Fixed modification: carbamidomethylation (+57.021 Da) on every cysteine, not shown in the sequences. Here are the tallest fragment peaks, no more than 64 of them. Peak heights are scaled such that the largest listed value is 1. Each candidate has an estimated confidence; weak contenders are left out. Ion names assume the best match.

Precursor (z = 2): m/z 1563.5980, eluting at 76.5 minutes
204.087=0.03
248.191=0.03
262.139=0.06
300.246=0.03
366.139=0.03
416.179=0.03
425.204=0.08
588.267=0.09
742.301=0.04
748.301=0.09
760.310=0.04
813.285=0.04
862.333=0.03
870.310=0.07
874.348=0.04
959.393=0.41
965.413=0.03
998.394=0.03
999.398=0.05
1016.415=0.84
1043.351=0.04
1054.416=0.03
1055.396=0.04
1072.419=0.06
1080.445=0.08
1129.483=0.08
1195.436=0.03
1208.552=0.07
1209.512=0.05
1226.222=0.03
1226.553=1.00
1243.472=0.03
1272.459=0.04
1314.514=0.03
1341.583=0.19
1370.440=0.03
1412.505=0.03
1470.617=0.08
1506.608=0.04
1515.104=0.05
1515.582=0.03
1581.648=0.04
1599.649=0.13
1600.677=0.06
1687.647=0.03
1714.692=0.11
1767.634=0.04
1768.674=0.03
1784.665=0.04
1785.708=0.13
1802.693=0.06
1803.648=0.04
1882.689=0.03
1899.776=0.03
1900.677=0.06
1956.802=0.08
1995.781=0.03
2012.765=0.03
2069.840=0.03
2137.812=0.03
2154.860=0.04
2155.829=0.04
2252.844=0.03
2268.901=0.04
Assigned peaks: y2 = 262.139, y3 = 425.204, y4 = 588.267, y5 = 748.301, y6 = 862.333, y7 = 959.393, y8 = 1016.415, y9 = 1129.483, y10 = 1226.553, y11 = 1341.583, y12 = 1470.617, y13 = 1599.649, y14 = 1714.692, y15 = 1785.708, y16 = 1899.776, y17 = 1956.802, y19 = 2252.844, b5 = 416.179, b8 = 760.310, b9 = 874.348, b14 = 1412.505, y8-H2O = 998.394, y8-NH3 = 999.398, y10-H2O = 1208.552, y10-NH3 = 1209.512, y13-H2O = 1581.648, y15-NH3 = 1768.674, y19-H3PO4 = 2154.860, y20-H3PO4 = 2268.901, b8-H2O = 742.301, b11-H3PO4 = 1072.419, b13-H3PO4 = 1243.472, b14-H3PO4 = 1314.514, b17-H3PO4 = 1687.647, b18-H3PO4 = 1802.693, b20-H3PO4 = 2012.765, b21-H3PO4 = 2069.840, int PNCYYD = 813.285
Assignment: GDSGVDTQNS(ph)EGNADEEDPLGPNCYYDK
Match confidence: 99%
Intensity explained: 81%
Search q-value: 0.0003
From protein: Protein LSM14 homolog A (LSM14A, Q8ND56)
Position in protein: 338-365
Measured neutral mass: 3125.181 Da
Order not shown by the fragments: G1-V5, D6-Q8, S10-E11, D27-K28

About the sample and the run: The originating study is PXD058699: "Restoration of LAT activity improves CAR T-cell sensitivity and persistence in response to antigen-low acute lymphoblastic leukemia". Organism(s): Homo sapiens. Recorded for this sample: strain: Jurkat (CD22BBz CAR clone) co-incubated with NALM6; material: cells; time: 15 min co-incubation; extract: phosphopeptides (TiO2 and Fe-NTA enrichment); fraction: high pH fraction 5. The enzyme used for digestion was trypsin. Acquired on Q Exactive HF-X with HCD.